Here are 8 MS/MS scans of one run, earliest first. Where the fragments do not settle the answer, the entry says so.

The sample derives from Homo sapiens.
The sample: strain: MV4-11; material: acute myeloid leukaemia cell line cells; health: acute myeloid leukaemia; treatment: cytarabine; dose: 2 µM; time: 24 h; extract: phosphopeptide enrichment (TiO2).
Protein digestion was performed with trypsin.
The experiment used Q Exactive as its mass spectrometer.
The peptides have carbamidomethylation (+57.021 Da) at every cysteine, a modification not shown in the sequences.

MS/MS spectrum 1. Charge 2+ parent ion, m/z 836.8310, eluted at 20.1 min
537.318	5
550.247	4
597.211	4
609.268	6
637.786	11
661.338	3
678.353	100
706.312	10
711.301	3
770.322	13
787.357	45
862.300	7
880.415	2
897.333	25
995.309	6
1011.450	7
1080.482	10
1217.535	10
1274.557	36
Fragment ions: 678.353 -> y_6 | 880.415 -> y_8 +SD | 1011.450 -> y_9 +M | 995.309 -> b_8 | 661.338 -> y_6-NH3 | 1080.482 -> y_10-H3PO4 | 1217.535 -> y_11-H3PO4 | 609.268 -> y_11-H3PO4²⁺ | 1274.557 -> y_12-H3PO4 | 637.786 -> y_12-H3PO4²⁺ | 706.312 -> y_13-H3PO4²⁺ | 897.333 -> b_8-H3PO4
Plausible peptides:
  YHGHS[Phospho]MSDPGVSYR (confidence 95%)
Mass error: -1.6 ppm
Precursor neutral mass: 1671.647 Da
Stretches of unproven order: Y1-S5, S7-D8, P9-R14

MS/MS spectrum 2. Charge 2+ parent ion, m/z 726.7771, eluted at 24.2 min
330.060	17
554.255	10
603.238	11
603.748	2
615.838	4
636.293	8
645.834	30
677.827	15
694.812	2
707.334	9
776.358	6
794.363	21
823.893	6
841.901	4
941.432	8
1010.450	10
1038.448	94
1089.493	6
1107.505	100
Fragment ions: 636.293 -> y_6 | 707.334 -> y_7 +A | 794.363 -> y_8 +S | 941.432 -> y_9 +F | 603.238 -> y_11²⁺ +PS[Phospho] | 776.358 -> y_8-H2O | 1010.450 -> y_10-H3PO4 | 1107.505 -> y_11-H3PO4 | 554.255 -> y_11-H3PO4²⁺
Plausible peptides:
  SCPS[Phospho]FSASSEGTR (confidence 99%)
Mass error: +0.6 ppm
Precursor neutral mass: 1451.540 Da
Stretches of unproven order: S1-C2, P3-S4, S8-R13

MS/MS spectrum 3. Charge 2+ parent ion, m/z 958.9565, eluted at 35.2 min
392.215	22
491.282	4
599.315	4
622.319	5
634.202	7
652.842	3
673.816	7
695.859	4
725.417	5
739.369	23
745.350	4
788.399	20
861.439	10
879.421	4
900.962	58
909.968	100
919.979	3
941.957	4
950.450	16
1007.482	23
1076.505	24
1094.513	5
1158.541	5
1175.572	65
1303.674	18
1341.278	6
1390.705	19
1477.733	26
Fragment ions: 392.215 -> y_4 | 491.282 -> y_5 +V | 622.319 -> y_6 +M | 879.421 -> y_8 +QE | 950.450 -> y_9 +A | 1007.482 -> y_10 +G | 1076.505 -> y_11-H3PO4 | 1175.572 -> y_12-H3PO4 | 1303.674 -> y_13-H3PO4 | 1390.705 -> y_14-H3PO4 | 695.859 -> y_14-H3PO4²⁺ | 1477.733 -> y_15-H3PO4 | 739.369 -> y_15-H3PO4²⁺ | 725.417 -> b_7-H2O | 599.315 -> b_12-H3PO4²⁺ | 909.968 -> p-H3PO4²⁺
Plausible peptides:
  ELVSSKVS[Phospho]GAQEMVSSAK (confidence 65%)
  ELVSS[Phospho]KVSGAQEMVSSAK (confidence 30%)
Positional isomers that this scan does not fully resolve.
Precursor neutral mass: 1915.898 Da

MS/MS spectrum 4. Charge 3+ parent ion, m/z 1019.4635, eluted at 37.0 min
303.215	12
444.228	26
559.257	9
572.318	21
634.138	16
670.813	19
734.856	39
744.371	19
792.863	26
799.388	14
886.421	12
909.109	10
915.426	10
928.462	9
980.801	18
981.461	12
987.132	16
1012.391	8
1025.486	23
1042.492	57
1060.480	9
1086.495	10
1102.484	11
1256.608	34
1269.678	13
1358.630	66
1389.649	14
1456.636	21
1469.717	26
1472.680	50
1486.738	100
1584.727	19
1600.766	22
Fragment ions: 303.215 -> y_2 +RK | 572.318 -> y_5 +GPD | 1584.727 -> y_14 | 792.863 -> y_14²⁺ | 799.388 -> b_7 | 886.421 -> b_8 +S | 1472.680 -> b_13 | 1486.738 -> y_14-H3PO4 | 444.228 -> internal QPFA | 559.257 -> internal PFAQD
Plausible peptides:
  SEPVKEESSELEQPFAQDTS[Phospho]SVGPDRK (confidence 35%)
  SEPVKEESSELEQPFAQDTSS[Phospho]VGPDRK (confidence 30%)
  SEPVKEESSELEQPFAQDT[Phospho]SSVGPDRK (confidence 25%)
Positional isomers that this scan does not fully resolve.
Precursor neutral mass: 3055.369 Da

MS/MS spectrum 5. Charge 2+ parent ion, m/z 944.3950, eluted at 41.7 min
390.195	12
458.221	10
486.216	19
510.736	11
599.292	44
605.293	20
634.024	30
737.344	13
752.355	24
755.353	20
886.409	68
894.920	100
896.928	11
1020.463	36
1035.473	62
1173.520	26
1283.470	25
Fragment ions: 390.195 -> y_3 +ENK | 605.293 -> y_5 +SQ | 752.355 -> y_6 +F | 1035.473 -> y_9 +PAD | 486.216 -> b_5 | 599.292 -> b_6 +L | 755.353 -> b_8-H3PO4
Plausible peptides:
  HSGGFLSS[Phospho]PADFSQENK (confidence 80%)
  HSGGFLS[Phospho]SPADFSQENK (confidence 10%)
Positional isomers that this scan does not fully resolve.
Precursor neutral mass: 1886.775 Da

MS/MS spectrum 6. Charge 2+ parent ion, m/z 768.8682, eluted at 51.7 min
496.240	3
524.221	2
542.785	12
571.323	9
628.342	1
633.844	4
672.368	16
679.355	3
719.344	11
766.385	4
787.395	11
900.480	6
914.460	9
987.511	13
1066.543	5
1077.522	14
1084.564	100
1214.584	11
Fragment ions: 571.323 -> y_5 | 672.368 -> y_6 +T | 787.395 -> y_7 +D | 900.480 -> y_8 +L | 987.511 -> y_9 +S | 1084.564 -> y_10 +P | 542.785 -> y_10²⁺ | 1066.543 -> y_10-H2O | 633.844 -> y_12-H3PO4²⁺
Plausible peptides:
  ATS[Phospho]LPSLDTPGELR (confidence 70%)
  AT[Phospho]SLPSLDTPGELR (confidence 25%)
Positional isomers that this scan does not fully resolve.
Precursor neutral mass: 1535.722 Da

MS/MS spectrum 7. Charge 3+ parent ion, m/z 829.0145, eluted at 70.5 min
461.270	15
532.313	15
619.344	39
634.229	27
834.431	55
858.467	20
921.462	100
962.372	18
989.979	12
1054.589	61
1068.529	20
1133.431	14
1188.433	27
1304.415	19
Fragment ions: 461.270 -> y_4 | 532.313 -> y_5 +A | 619.344 -> y_6 +S | 834.431 -> y_8 +SQ | 921.462 -> y_9 +S | 1068.529 -> y_10 +F | 1304.415 -> b_11 | 962.372 -> b_9-H3PO4
Plausible peptides:
  GLFS[Phospho]DEEDSEDLFSSQSASNLK (confidence 50%)
  GLFSDEEDS[Phospho]EDLFSSQSASNLK (confidence 40%)
Positional isomers that this scan does not fully resolve.
Precursor neutral mass: 2484.022 Da

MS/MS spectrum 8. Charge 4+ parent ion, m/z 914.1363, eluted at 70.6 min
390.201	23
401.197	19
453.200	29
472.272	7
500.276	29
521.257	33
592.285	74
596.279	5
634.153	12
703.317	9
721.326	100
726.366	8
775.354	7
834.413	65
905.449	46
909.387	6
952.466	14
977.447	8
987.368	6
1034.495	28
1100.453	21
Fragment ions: 521.257 -> y_4 | 592.285 -> y_5 +A | 721.326 -> y_6 +E | 834.413 -> y_7 +L | 905.449 -> y_8 +A | 1034.495 -> y_9 +E | 500.276 -> b_5 | 726.366 -> b_7 +PE | 952.466 -> b_9 +PE | 703.317 -> y_6-H2O | 472.272 -> a_5 | 453.200 -> internal PEPE
Plausible peptides:
  VTDALPEPEPPGAM[Oxidation]AAS[Phospho]EDEEEEEEALEAMQSR (confidence 90%)
Mass error: +5.6 ppm
Precursor neutral mass: 3652.516 Da
Stretches of unproven order: V1-L5, P6-E7, P8-E9, P10-E24, M30-R33